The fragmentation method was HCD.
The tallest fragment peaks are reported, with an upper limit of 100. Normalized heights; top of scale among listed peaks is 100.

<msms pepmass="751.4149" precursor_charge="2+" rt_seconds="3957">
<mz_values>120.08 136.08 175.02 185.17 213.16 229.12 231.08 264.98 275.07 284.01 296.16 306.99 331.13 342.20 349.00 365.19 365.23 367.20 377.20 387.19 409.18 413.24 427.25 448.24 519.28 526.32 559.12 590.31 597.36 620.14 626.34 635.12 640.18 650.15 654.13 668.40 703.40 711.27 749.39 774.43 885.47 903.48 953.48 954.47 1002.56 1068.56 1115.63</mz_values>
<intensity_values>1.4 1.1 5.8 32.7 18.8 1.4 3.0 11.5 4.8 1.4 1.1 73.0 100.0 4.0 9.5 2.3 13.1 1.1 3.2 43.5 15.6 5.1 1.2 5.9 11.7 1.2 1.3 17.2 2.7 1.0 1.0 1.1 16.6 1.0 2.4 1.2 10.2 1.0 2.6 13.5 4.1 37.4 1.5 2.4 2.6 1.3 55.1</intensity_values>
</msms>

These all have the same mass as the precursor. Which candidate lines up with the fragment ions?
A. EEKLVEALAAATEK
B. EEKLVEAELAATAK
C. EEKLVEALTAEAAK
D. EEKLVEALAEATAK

Option: A; peptide: EEKLVEALAAATEK.

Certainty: strong, 90%
Peak labels: 342.20 is internal-LVE, 377.20 is y3, 387.19 is b3, 413.24 is internal-LVEA, 448.24 is y4, 519.28 is y5, 590.31 is y6, 703.40 is y7, 774.43 is y8, 885.47 is y9-H2O, 903.48 is y9, 1002.56 is y10, 1115.63 is y11